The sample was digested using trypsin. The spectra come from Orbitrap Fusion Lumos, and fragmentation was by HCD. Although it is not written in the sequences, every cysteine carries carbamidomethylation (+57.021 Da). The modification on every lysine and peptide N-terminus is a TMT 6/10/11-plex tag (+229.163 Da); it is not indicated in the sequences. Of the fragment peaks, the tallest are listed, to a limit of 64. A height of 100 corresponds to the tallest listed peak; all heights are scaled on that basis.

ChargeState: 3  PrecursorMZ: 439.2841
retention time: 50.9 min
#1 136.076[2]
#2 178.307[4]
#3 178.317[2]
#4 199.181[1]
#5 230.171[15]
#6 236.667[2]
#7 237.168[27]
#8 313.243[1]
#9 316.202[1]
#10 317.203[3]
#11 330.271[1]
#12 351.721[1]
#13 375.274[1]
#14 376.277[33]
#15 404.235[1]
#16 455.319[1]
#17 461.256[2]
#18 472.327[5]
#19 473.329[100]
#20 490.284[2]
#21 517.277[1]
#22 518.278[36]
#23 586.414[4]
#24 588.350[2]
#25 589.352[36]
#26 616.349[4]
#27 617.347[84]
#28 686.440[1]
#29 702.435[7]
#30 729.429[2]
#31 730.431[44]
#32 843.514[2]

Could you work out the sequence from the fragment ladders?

The neutral mass calculated from the precursor m/z 439.2841 and charge 3+ is 1314.830 Da.

From a start of water plus a proton (19.018), the y ions read from the C-terminal end:
y1 376.277: +357.259 = K(+229.16)
y2 473.329: +97.052 = P
y3 586.414: +113.085 = L/I
Between the last y ion and the whole peptide (MH+): 729.42 = unidentified residues

b series, N-terminal residue first, counted from a proton (1.007):
b1 317.203: +316.196 = S with the terminal +229.16
b2 404.235: +87.032 = S
b3 461.256: +57.021 = G
b4 518.278: +57.022 = G
b5 617.347: +99.069 = V
b6 730.431: +113.084 = L/I
b7 843.514: +113.083 = L/I
Going from the last b ion to the whole peptide (MH+ minus water): 454.31 = a gap that could be K(+229.16) + P

Peptide matched to the spectrum: SSGGVLLPK, computed mass 1314.828 Da. Note that the steps do not separate L from I.

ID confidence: very high, 99%
What each peak is: 473.33 y2; 617.35 b5; 730.43 b6; 589.35 a5; 518.28 b4; 376.28 y1; 237.17 y2^2+; 230.17 whole tag; 702.44 a6; 586.41 y3; 317.20 b1; 490.28 a4; 461.26 b3; 843.51 b7; 404.24 b2; 455.32 y2-18